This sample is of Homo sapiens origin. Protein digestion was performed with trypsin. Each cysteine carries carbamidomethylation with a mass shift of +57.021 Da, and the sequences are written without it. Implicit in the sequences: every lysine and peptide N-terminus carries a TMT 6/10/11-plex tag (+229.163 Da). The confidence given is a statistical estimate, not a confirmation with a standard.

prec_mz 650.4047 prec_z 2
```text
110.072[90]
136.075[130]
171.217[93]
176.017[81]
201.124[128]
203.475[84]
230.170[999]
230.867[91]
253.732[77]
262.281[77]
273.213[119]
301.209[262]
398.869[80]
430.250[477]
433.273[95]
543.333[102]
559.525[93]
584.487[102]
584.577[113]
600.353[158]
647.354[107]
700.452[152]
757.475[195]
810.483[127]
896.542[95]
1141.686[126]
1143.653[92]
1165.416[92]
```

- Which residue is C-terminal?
  Lysine, written K.

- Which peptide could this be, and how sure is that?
  AELGPLNK (very high, 99%)

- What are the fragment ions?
  230.170 is intact tag; 273.213 is a(1); 301.209 is b(1); 430.250 is b(2); 543.333 is b(3); 600.353 is b(4); 700.452 is y(4); 757.475 is y(5); 810.483 is b(6)

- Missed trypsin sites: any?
  It has none.

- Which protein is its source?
  Tyrosine-protein kinase SYK (SYK, P43405), residues 451 to 458.

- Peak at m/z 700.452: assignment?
  mz=700.452; ion=y(4); description=the last 4 residues (PLNK), charge 1+

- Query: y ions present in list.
  y4 and y5.